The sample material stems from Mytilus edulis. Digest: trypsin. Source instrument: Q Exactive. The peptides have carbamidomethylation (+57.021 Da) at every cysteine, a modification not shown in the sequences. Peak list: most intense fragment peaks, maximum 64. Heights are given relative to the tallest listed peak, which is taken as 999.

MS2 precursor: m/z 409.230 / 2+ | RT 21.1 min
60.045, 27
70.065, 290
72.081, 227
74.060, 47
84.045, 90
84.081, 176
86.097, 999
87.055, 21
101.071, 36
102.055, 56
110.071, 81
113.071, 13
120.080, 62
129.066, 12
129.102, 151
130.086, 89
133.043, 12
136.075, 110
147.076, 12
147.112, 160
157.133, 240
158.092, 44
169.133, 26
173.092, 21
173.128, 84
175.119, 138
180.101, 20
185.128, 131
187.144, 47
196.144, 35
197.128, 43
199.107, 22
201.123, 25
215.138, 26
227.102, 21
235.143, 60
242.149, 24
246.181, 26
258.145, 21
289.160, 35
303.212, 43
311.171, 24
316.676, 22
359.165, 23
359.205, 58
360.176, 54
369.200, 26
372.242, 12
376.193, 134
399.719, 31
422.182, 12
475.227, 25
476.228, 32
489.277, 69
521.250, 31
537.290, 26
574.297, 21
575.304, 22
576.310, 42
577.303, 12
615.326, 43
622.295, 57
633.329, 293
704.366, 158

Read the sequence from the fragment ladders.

Precursor: m/z 409.230; charge: 2+; neutral mass: 816.445 Da.

In the y series, reading runs from the C-terminus and begins at water plus a proton (19.018):
y1 175.119: +156.101 = R
y? 289.160: +114.041 = a gap consistent with N, or G + G
y? 376.193: +87.033 = S
y? 489.277: +113.084 = L/I
y? 576.310: +87.033 = S
y? 633.329: +57.019 = G
y? 704.366: +71.037 = A
From the final y ion to the full peptide (MH+): 113.09 = L/I

b ladder from the N-terminus, baseline proton = 1.007:
b2 185.128: +184.121 = a gap, perhaps A + L/I
b3 242.149: +57.021 = G

That gives LAGSLS[114.041]R; these steps do not settle the rest. L = Leu or Ile.

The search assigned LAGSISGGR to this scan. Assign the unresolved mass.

GG weighs 114.043, for the gap of 114.041.
Whole peptide: calculated 816.445 Da, measured 816.445.

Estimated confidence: high, 99%
Fragment annotation: 175.119 y1; 289.160 y3; 376.193 y4; 489.277 y5; 576.310 y6; 633.329 y7; 704.366 y8; 185.128 b2; 242.149 b3; 158.092 y1-17; 359.165 y4-17; 311.171 b4-18; 157.133 a2; 101.071 internal AG-28; 129.066 internal AG; 173.128 internal SI-28; 201.123 internal SI; 258.145 internal GSI; 60.045 imm. S; 86.097 imm. L/I